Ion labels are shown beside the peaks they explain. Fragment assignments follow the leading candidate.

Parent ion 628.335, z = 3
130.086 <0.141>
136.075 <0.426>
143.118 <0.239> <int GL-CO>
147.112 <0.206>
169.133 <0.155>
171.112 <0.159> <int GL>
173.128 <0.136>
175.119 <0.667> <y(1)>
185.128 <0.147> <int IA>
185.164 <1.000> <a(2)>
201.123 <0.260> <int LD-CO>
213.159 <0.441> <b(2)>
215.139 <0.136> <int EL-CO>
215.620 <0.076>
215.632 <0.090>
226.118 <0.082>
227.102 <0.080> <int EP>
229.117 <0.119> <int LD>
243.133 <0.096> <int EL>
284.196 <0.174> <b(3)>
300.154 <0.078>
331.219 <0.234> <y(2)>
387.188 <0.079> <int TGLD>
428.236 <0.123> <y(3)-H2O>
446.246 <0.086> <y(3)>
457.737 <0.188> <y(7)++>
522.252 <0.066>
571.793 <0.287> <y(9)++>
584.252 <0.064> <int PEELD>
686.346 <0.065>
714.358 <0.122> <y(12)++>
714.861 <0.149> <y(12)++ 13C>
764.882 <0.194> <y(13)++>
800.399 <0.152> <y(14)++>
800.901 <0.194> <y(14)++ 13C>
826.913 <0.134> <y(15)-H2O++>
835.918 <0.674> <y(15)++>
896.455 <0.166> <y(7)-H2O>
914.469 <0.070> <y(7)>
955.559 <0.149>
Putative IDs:
1) VIAATGLDVEPEELDRR 0.99
PTMs: none; Chemical formula: C80H135N23O29; Theoretical neutral mass: 1881.9796 Da; Cleavages seen: 9 of 16; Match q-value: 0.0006; Observed mass: 1881.983 Da; Stretches of unproven order: V1-I2, G6-D8, V9-E10, P11-L14

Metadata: The sample: organism: Homo sapiens (ancient); material: dental calculus; extract: demineralized, SP3 protein extraction. The protein sample was treated with trypsin for digestion. Instrument of acquisition: Q Exactive.